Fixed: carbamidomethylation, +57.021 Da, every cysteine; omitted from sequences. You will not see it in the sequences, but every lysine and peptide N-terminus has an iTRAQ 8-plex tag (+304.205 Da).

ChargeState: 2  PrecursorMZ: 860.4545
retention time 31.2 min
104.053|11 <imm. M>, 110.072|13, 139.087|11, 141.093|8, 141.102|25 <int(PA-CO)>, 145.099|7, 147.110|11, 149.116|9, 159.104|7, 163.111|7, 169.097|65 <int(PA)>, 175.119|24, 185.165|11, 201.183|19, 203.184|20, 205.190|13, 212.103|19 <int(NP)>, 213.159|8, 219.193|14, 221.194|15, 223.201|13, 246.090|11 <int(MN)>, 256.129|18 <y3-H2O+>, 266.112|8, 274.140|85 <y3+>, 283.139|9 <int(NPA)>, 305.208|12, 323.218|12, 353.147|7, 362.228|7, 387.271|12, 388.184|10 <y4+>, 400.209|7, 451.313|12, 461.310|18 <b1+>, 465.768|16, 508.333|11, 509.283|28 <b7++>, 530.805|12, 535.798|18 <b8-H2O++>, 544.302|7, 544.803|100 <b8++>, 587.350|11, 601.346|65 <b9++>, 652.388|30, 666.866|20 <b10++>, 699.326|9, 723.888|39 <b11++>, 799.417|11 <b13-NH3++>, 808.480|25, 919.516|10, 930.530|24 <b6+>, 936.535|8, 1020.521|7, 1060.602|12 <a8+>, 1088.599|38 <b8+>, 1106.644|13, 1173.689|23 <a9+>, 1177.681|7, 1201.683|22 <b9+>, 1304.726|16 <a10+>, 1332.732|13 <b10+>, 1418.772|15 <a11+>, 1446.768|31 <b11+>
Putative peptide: RPISGDSAIMNPAS (confidence 0.99)
Modifications: only the fixed ones | Elemental formula: C65[13C]7H122N21[15N]O24S | Calculated monoisotopic mass: 1718.8928 Da | Protein: Clathrin heavy chain (A0A1B1LJC9) | Position in protein: 64-77 | Measured neutral mass: 1718.894 Da | Cleavage: one end was not made by the enzyme

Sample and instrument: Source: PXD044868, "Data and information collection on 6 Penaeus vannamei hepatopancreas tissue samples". The sample originates from Penaeus vannamei. Conditions of this sample: material: hepatopancreas; treatment: white spot syndrome virus infection; time: 12 h post infection. Proteins were proteolysed with trypsin. These spectra were measured on Q Exactive HF.